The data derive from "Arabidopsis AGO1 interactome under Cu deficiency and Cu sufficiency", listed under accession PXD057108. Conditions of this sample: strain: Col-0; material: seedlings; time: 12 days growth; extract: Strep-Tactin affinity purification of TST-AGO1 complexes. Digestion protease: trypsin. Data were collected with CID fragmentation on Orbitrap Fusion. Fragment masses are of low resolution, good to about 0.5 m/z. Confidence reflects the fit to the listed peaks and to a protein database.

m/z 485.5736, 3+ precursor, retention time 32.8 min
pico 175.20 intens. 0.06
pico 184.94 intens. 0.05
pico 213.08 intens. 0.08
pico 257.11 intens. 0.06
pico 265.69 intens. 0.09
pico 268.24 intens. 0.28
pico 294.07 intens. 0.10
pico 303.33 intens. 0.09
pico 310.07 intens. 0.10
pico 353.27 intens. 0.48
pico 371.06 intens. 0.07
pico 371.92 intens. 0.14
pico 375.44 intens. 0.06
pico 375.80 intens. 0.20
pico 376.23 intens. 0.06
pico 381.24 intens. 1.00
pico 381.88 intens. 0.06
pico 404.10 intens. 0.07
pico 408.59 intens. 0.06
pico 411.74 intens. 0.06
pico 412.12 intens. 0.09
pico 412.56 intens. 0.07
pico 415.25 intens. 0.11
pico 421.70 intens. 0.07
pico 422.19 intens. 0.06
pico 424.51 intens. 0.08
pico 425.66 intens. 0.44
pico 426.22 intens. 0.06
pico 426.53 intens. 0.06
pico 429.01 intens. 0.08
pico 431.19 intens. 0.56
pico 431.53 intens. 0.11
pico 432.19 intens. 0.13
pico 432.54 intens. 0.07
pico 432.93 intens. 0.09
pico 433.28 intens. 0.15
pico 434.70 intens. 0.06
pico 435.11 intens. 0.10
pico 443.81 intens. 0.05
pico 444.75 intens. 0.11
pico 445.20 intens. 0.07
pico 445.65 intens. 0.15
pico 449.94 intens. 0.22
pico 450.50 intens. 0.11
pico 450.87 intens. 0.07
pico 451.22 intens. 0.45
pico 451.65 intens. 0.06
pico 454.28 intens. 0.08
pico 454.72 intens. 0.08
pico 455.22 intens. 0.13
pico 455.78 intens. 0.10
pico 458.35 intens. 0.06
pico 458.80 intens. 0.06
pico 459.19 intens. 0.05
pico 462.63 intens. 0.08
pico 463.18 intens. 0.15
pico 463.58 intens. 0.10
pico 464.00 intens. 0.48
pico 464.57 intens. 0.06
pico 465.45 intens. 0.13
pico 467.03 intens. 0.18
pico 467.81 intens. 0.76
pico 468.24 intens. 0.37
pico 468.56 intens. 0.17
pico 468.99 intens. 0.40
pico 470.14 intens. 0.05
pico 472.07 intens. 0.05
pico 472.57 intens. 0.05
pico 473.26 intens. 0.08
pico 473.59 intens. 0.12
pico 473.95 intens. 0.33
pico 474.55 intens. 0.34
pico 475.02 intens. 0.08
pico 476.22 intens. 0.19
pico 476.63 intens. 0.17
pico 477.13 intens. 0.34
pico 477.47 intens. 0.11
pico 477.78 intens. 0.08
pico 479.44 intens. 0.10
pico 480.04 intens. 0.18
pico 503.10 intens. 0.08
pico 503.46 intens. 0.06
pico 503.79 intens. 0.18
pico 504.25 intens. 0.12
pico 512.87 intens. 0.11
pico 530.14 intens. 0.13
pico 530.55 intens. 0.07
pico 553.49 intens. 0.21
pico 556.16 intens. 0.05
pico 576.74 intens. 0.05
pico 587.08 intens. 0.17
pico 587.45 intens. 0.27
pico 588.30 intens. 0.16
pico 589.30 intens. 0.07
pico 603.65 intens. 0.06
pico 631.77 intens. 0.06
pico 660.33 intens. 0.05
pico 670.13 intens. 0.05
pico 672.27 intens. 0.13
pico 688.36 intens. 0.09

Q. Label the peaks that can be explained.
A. y1 +R 175.20; y2 +Q 303.33; y3 +Q 431.19; y4 +V 530.14; y5 +G 587.45; y6²⁺ +Y 375.80; y7²⁺ +N 432.93; b6²⁺ 353.27; b8²⁺ +YG 463.18; b9²⁺ +V 512.87

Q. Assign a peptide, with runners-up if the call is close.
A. EKDAFNYGVQQR [98%]

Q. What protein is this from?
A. (thale cress) hypothetical protein (AT9943_LOCUS18664, A0A7G2F6T4), residues 518 to 529; it is shared, with other genes numbering 4.